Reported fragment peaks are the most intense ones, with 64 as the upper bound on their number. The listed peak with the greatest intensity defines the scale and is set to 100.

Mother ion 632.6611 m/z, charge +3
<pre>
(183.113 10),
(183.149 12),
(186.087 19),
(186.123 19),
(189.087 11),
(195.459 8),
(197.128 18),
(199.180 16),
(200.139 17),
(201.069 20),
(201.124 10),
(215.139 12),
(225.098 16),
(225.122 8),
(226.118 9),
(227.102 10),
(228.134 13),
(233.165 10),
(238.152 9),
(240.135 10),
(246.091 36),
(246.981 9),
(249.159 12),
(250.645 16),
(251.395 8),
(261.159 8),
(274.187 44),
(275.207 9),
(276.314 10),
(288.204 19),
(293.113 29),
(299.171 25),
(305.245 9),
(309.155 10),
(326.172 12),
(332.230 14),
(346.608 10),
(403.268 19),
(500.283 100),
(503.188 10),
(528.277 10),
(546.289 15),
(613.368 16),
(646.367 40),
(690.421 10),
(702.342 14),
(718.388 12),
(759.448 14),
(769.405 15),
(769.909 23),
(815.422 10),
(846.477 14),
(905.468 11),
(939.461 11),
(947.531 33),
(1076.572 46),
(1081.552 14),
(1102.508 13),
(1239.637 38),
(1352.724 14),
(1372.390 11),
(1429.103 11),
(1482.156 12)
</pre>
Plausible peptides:
  MNIGQLYETSLGWAGKK (prob. 0.99)
Chemical formula: C85H134N22O25S; Intensity explained: 32%; Cleavages seen: 12 of 16; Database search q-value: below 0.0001; Species: Chlorobaculum tepidum; Stretches of unproven order: M1-N2, G4-Q5, G12-W13
Peak assignments:
y2: 275.207
y3: 332.230
y4: 403.268
y6: 646.367
y7: 759.448
y8: 846.477
y9: 947.531
y10: 1076.572
y11: 1239.637
y12: 1352.724
y14 2+: 769.405
b2: 246.091
internal-IGQ: 299.171
y14 2+ isotope: 769.909

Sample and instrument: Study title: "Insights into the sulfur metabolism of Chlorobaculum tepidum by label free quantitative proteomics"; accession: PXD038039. This one is from Chlorobaculum tepidum TLS. Conditions of this sample: material: whole cell lysate; time: 40 hours post incubation. Protein digestion was performed with trypsin. Precursor fragmentation: HCD.